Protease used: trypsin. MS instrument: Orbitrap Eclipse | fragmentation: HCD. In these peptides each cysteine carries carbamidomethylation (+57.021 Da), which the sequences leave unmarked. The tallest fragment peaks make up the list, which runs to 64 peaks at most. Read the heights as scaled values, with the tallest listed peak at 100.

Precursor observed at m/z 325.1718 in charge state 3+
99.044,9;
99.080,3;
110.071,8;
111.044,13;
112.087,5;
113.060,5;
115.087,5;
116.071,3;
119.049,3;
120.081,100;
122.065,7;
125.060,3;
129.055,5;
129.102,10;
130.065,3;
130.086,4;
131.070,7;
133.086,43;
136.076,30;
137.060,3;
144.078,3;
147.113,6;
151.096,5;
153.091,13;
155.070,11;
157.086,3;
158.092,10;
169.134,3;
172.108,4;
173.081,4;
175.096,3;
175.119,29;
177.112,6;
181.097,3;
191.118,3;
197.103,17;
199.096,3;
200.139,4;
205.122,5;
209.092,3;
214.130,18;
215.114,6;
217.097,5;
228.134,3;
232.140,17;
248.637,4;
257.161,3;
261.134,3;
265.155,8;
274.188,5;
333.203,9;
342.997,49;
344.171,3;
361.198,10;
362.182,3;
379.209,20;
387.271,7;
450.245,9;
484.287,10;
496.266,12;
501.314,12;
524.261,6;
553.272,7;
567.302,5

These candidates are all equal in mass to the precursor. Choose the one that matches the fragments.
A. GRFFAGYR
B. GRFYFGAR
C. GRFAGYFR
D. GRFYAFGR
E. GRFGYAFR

D fits best.

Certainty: 0.99
Identified fragments: 112.087 imm(R-NH3); 120.081 imm(F); 136.076 imm(Y); 158.092 y1-NH3; 175.119 y1; 197.103 b2-NH3; 214.130 b2; 215.114 y2-NH3; 232.140 y2; 333.203 a3; 344.171 b3-NH3; 361.198 b3; 362.182 y3-NH3; 379.209 y3; 450.245 y4; 496.266 a4; 524.261 b4